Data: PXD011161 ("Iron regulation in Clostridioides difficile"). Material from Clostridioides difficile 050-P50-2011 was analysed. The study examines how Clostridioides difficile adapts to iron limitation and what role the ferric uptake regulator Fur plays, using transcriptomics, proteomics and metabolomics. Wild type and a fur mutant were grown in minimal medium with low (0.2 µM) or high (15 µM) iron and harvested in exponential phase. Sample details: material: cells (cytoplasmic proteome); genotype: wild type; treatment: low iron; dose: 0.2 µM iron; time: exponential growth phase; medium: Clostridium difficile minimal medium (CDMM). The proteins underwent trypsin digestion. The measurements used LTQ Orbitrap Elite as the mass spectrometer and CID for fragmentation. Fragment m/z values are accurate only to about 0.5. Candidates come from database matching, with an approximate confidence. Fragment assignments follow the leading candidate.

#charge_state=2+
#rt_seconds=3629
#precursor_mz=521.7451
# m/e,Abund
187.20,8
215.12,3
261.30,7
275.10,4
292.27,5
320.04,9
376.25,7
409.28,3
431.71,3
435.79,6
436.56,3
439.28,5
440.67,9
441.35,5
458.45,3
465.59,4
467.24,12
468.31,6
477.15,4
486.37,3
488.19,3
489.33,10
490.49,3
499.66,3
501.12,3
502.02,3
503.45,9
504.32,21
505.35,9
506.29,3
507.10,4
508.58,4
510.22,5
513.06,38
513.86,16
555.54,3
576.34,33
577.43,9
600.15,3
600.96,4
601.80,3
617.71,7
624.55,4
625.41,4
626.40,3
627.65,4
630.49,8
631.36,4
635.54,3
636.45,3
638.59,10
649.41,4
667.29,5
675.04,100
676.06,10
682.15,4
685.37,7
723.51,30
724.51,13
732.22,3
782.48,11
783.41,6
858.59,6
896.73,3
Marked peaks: y2 = 261.30; a3 = 292.27; b3 = 320.04; y3 = 376.25; b4 = 467.24; y4 = 489.33; y4 isotope = 490.49; p-18^2+ = 513.06; y5 = 576.34; y5 isotope = 577.43; b6-18 = 649.41; b6 = 667.29; y6 = 723.51; y6 isotope = 724.51; b7 = 782.48; b7 isotope = 783.41
Best candidate: N[+0.9840]GFFSIDNK
Assignment confidence: very high, 99%
Calculated mass: 1041.4767 Da; Explained intensity: 37%; From protein: Glutamine--tRNA ligase (glnS, Q188C8); Taxon: Clostridioides difficile; Measured neutral mass: 1041.476 Da; Residues the ladder does not order: N1-F3, N8-K9